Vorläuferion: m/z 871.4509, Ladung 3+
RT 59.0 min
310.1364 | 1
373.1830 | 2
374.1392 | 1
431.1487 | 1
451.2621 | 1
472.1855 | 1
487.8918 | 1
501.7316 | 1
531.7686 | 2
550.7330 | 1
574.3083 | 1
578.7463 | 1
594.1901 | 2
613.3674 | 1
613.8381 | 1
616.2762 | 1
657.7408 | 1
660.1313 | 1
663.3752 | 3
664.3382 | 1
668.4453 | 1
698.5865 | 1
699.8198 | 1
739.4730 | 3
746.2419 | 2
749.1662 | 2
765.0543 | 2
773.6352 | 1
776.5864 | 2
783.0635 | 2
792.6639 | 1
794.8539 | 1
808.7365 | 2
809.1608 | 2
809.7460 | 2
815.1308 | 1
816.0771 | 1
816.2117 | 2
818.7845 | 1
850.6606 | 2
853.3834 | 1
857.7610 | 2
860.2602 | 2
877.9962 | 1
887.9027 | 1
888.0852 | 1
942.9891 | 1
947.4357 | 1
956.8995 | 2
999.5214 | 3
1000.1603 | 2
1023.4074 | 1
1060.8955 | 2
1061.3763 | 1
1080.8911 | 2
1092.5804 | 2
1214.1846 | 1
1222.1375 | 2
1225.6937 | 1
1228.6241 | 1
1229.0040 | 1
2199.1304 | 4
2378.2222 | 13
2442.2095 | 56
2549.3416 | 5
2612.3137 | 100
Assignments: 374.1392 = int PM[+15.9949]E, 668.4453 = y6, 739.4730 = y7, 999.5214 = y18^2, 1225.6937 = y11, 2378.2222 = y22-CH4SO, 2442.2095 = y22, 2612.3137 = p
Candidates:
#1 GLPM[+15.9949]EADEDKSVVQDKDAPLAVLR [0.60]
Observed mass: 2611.331 Da

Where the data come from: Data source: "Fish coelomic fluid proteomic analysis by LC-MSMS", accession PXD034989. Protein cleavage by trypsin. The mass spectrometer was timsTOF Pro.